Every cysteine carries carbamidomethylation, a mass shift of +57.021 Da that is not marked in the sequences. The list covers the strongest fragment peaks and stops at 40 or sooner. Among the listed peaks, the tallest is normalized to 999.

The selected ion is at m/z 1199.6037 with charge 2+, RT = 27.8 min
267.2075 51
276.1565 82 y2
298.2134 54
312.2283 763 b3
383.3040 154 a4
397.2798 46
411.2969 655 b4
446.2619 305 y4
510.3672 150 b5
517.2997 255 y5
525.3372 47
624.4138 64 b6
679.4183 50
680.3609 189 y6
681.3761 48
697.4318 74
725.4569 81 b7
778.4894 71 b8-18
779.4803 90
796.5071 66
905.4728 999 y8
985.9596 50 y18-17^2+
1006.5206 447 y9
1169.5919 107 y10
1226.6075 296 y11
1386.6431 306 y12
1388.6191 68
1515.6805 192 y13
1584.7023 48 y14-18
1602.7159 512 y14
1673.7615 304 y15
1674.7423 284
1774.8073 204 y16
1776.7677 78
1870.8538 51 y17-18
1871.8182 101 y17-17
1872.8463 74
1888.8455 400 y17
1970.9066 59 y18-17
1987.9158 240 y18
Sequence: VVLVVNTASECGYTPQYAGLEK
Match probability: 99%
Modified residues: only the fixed ones
Chemical formula: C106H168N26O35S
Calculated mass: 2397.1886 Da
Error: +1.8 ppm
Intensity explained: 87%
Bond coverage: 16 of 21
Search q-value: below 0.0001
Taxon: Myxococcus xanthus
Measured neutral mass: 2397.193 Da

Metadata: Sample source (organism): Myxococcus xanthus DK 1622. Experimental condition: strain: DK1622 background; material: cells. Digestion protease: trypsin. Instrument: Orbitrap Exploris 480, HCD.